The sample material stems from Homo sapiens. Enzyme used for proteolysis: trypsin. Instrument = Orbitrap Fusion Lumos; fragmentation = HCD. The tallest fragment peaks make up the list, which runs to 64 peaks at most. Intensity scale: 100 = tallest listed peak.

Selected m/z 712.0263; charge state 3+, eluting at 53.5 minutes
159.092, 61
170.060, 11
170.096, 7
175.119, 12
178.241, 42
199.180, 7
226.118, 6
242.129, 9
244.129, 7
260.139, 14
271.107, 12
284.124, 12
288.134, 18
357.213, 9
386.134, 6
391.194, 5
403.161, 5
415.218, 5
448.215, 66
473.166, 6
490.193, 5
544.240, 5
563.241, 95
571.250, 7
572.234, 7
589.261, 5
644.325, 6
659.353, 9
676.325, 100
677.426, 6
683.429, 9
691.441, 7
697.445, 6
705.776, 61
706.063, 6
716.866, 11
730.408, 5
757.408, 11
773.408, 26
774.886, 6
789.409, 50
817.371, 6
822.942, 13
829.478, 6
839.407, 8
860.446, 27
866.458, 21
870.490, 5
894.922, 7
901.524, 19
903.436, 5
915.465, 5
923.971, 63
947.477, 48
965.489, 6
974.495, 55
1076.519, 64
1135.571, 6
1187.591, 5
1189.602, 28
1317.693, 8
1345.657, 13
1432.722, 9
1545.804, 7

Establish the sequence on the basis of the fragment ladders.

Precursor neutral mass is 2133.057 Da (m/z 712.0263, charge state 3+).

Here is the y series, read from the C-terminus and starting from water plus a proton (19.018):
y1 175.119: +156.101 = R
y3 391.194: +216.075 = tentatively C + L/I, or D + T, or E + S, order unknown
y4 448.215: +57.021 = G
y5 563.241: +115.026 = D
y6 676.325: +113.084 = L/I
y7 789.409: +113.084 = L/I
y8 860.446: +71.037 = A
y9 947.477: +87.031 = S
y10 1076.519: +129.042 = E
y11 1189.602: +113.083 = L/I
y12 1317.693: +128.091 = K
y13 1432.722: +115.029 = D
y14 1545.804: +113.082 = L/I
Step from the last y ion to MH+: 588.26 = a gap that this step does not resolve

b fragments, read from the N-terminus, starting with one proton (1.007):
b2 288.134: +287.127 = tentatively M + R, or T + W, order unknown
b3 403.161: +115.027 = D
b4 490.193: +87.032 = S
b5 589.261: +99.068 = V
b7 817.371: +228.110 = tentatively D + L/I, or E + V, or M + P, order unknown
b? 1187.591: +370.220 = a gap that this step does not resolve
b? 1345.657: +158.066 = tentatively A + S, or G + T, order unknown

Reading, N- to C-terminus: [287.127 Da]DSVLDKLESALLDG[216.075 Da]R (unresolved stretches are given as masses). I and L are not distinguished.

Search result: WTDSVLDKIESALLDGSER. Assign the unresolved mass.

- WT: calculated 287.127, observed 287.127
- SE: calculated 216.075, observed 216.075
The whole peptide comes to 2133.059 Da, against 2133.057 measured.

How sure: 99%
Peaks accounted for: 676.325 y(6) | 563.241 y(5) | 448.215 y(4) | 1076.519 y(10) | 923.971 y(17)++ | 159.092 immonium W | 974.495 y(18)++ | 789.409 y(7) | 947.477 y(9) | 1189.602 y(11) | 860.446 y(8) | 773.408 y(14)++ | 866.458 y(16)++ | 288.134 b(2) | 260.139 a(2) | 1345.657 b(12) | 822.942 y(15)++ | 175.119 y(1) | 716.866 y(13)++ | 659.353 y(12)++ | 357.213 int. LDK | 1432.722 y(13) | 1317.693 y(12) | 244.129 int. DK | 1545.804 y(14) | 571.250 b(5)-H2O | 965.489 y(18)-H2O++ | 817.371 b(7) | 403.161 b(3) | 415.218 int. DSVL | 490.193 b(4) | 391.194 y(3) | 915.465 y(17)-NH3++ | 589.261 b(5) | 1187.591 b(10)